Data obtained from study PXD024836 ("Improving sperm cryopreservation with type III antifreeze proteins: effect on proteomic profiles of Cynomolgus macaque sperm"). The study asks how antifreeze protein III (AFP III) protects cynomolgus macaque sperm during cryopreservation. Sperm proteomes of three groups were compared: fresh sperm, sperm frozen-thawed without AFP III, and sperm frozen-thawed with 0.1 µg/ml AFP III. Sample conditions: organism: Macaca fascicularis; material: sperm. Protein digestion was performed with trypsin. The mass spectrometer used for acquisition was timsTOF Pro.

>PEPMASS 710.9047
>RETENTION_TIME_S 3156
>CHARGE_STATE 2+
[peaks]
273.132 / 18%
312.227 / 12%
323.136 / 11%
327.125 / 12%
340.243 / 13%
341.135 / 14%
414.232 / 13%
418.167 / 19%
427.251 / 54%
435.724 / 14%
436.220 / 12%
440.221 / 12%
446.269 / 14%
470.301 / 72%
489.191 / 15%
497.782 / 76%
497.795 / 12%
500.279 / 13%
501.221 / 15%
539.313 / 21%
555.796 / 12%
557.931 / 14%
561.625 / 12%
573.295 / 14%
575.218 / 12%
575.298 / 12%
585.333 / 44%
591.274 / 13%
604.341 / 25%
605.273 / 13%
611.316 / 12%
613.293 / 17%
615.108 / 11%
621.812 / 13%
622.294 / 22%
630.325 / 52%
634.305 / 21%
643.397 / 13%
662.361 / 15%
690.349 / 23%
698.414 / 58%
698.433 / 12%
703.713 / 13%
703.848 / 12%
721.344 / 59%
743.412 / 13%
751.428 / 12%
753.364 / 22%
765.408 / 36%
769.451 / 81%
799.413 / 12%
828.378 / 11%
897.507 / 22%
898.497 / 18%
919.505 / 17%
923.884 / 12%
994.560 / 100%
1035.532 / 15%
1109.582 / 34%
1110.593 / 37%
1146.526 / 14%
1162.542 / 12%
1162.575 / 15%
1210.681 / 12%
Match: LVVDPQALDPVVR
Est. probability: 0.99
Share of listed intensity explained: 40%
Bonds covered: 7 of 12
Neutral mass: 1419.795 Da
Explained peaks: b3 at 312.227; b4 at 427.251; y4 at 470.301; y9++ at 497.782; y5 at 585.333; y6 at 698.414; y7 at 769.451; y8 at 897.507; y9 at 994.560; y10 at 1109.582; y10 isotope at 1110.593